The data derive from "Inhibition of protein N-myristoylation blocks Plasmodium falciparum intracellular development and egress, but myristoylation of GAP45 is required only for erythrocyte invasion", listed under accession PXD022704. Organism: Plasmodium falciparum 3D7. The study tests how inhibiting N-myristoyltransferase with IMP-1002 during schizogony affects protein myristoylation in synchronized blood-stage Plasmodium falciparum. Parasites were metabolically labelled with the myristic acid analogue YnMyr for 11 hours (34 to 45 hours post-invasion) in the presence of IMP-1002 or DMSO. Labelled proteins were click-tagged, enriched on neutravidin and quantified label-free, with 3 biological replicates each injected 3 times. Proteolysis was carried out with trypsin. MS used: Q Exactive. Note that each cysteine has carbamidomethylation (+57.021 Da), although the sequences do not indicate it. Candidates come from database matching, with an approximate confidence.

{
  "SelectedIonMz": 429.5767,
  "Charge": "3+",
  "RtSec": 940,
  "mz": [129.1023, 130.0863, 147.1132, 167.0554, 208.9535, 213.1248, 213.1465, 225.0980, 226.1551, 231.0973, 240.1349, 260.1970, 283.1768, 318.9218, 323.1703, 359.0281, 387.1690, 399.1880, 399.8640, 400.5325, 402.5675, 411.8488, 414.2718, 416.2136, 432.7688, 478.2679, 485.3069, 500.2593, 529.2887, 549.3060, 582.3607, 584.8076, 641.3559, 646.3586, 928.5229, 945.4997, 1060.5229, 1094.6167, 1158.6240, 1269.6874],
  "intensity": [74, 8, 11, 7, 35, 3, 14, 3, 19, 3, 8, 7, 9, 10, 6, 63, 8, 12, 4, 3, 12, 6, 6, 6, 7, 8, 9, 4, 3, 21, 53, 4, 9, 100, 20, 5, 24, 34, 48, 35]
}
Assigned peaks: [(147.1132, "y1 +K"), (260.1970, "y2 +I"), (478.2679, "y4 +AM(ox)"), (549.3060, "y5 +A"), (646.3586, "y6 +P"), (928.5229, "y9 +GPK"), (529.2887, "y10^2+ +E"), (1158.6240, "y11 +T"), (416.2136, "b4"), (641.3559, "b6 +PK"), (129.1023, "y1-H2O"), (130.0863, "y1-NH3"), (414.2718, "y4-CH4SO"), (485.3069, "y5-CH4SO"), (582.3607, "y6-CH4SO"), (1094.6167, "y11-CH4SO"), (213.1248, "b2-NH3"), (399.1880, "b4-NH3"), (240.1349, "PAA internal"), (283.1768, "GPK internal"), (387.1690, "PAAM(ox) internal")]
Rank 1: KTEGPKPAAM(ox)IK - 99%
Modifications: oxidation on M10; Backbone bonds with an ion: 9 of 11; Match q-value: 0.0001; Source protein: 60S ribosomal protein L21 (PF3D7_1426000, Q8ILK3); Species: Plasmodium falciparum; Neutral mass: 1285.708 Da